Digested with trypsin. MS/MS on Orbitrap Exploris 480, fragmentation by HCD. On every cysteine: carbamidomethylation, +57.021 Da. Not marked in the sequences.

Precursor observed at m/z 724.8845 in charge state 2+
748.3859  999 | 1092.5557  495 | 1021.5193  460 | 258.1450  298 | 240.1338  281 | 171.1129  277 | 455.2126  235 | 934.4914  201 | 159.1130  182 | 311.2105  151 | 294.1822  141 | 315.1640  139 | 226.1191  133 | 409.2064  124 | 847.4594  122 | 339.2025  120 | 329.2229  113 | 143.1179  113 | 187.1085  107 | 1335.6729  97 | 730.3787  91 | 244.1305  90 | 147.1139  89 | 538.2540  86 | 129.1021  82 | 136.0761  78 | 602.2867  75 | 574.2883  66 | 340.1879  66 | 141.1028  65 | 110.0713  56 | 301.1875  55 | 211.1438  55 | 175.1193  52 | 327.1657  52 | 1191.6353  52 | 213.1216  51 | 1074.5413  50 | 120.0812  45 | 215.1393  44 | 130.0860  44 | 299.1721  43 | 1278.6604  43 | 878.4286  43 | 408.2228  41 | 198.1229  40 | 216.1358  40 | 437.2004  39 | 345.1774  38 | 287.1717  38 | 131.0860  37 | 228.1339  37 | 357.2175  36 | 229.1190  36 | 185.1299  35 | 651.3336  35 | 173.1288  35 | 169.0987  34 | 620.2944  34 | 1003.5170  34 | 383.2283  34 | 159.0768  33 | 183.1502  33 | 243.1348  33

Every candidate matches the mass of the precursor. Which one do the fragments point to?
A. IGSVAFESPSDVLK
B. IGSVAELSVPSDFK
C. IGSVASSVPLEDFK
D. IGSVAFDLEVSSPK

The answer is C, IGSVASSVPLEDFK.

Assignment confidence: near certain
Fragment ions: imm(F) at 120.0812, y1-H2O at 129.1021, y1-NH3 at 130.0860, a2 at 143.1179, y1 at 147.1139, internal AS at 159.0768, internal SV-CO at 159.1130, internal SV-H2O at 169.0987, b2 at 171.1129, internal PL-CO at 183.1502, internal SV at 187.1085, internal PL at 211.1438, internal LE-CO at 215.1393, internal GSV-H2O at 226.1191, b3-H2O at 240.1338, internal LE at 243.1348, internal GSV at 244.1305, b3 at 258.1450, y2 at 294.1822, internal GSVA at 315.1640, b4-H2O at 339.2025, internal PLE at 340.1879, internal SVAS at 345.1774, b4 at 357.2175, y3 at 409.2064, internal PLED at 455.2126, y4 at 538.2540, internal PLEDF at 602.2867, y5 at 651.3336, y6-H2O at 730.3787, y6 at 748.3859, y7 at 847.4594, y8 at 934.4914, y9-H2O at 1003.5170, y9 at 1021.5193, y10-H2O at 1074.5413, y10 at 1092.5557, y11 at 1191.6353, y12 at 1278.6604, y13 at 1335.6729